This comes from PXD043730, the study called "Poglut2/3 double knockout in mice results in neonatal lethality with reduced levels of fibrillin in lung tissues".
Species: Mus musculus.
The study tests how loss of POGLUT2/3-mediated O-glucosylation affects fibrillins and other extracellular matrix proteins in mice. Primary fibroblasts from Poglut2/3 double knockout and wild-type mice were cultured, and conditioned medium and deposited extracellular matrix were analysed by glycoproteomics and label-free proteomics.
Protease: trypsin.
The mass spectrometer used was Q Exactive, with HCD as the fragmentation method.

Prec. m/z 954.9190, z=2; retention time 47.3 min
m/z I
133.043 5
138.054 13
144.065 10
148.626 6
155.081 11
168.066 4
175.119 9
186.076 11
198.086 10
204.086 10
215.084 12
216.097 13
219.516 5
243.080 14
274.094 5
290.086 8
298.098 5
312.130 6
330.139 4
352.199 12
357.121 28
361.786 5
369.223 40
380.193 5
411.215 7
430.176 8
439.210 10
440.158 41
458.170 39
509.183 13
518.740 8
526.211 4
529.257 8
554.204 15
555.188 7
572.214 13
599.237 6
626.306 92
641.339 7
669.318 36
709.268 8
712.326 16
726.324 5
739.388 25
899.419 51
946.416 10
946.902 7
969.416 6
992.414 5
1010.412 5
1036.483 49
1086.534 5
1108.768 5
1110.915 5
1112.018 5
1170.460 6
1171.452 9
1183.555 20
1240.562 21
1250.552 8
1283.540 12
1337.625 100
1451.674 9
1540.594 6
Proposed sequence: C[+39.9949]VNTNPGFHC[+57.0215]LPC[+57.0215]PPR [0.75] / another sequence or form [0.25]
Peak annotations: 1337.625 is y(11)+, 626.306 is y(5)+, 899.419 is y(7)+, 1036.483 is y(8)+, 440.158 is b(4)-H2O+, 369.223 is y(3)+, 458.170 is b(4)+, 669.318 is y(11)++, 357.121 is b(3)+, 739.388 is y(6)+, 1240.562 is y(10)+, 1183.555 is y(9)+, 712.326 is PGFHC[+57.0215]L internal, 554.204 is b(5)-H2O+, 243.080 is b(2)+, 572.214 is b(5)+, 216.097 is NT internal, 1283.540 is b(11)+, 215.084 is a(2)+, 352.199 is y(3)-NH3+, 155.081 is PG internal, 439.210 is PGFH internal, 198.086 is NT-H2O internal, 946.416 is prec-NH3++, 175.119 is y(1)+, 1451.674 is y(12)+, 529.257 is y(4)+, 518.740 is y(8)++, 430.176 is a(4)+, 709.268 is b(7)-NH3+, 555.188 is b(5)-NH3+, 1170.460 is b(10)+, 1540.594 is b(13)+, 599.237 is PGFHC[+57.0215] internal, 312.130 is NTN-H2O internal, 992.414 is b(9)-H2O+, 298.098 is HC[+57.0215] internal, 726.324 is y(12)++, 133.043 is immonium C(cam), 1010.412 is b(9)+, 330.139 is NTN internal